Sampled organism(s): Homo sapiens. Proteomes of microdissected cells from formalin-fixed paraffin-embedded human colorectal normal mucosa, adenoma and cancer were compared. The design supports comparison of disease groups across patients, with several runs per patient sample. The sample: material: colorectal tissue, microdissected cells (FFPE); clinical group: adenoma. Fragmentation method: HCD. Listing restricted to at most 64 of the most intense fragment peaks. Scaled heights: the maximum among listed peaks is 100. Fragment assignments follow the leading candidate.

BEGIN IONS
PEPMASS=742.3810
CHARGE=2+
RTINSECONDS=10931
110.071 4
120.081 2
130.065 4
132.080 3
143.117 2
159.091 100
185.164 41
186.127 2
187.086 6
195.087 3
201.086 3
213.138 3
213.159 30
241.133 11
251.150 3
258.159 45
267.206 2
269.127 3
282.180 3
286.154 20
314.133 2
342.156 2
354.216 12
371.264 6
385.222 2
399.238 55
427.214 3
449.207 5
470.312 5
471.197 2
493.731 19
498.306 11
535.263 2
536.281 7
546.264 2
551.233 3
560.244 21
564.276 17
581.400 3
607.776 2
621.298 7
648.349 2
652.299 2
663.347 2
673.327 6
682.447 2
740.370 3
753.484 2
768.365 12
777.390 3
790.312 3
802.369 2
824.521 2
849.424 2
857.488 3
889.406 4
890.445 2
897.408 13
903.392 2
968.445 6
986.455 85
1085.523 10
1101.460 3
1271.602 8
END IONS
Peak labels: W immonium 159.091, y9 986.455, b3 399.238, internal-VW-CO 258.159, a2 185.164, b2 213.159, y5 560.244, internal-VW 286.154, y9++ 493.731, internal-PSELH 564.276, b4 498.306, y10 1085.523, y11 1271.602, internal-PSELHG 621.298, y6 673.327, y9-H2O 968.445, a4 470.312, H immonium 110.071, y8 889.406, y2-H2O 201.086, internal-PSEL 427.214, internal-HG 195.087, internal-LH 251.150, internal-PSE 314.133, internal-HGFE 471.197, F immonium 120.081, y7 802.369, internal-VWV 385.222, internal-HGF 342.156
Shortlist:
1. LVWVPSELHGFEA: very high, 99%
Chemical formula: C71H102N16O19; Calculated mass: 1482.7507 Da; Source protein: Myosin-14 (MYH14, Q7Z406); Measured neutral mass: 1482.747 Da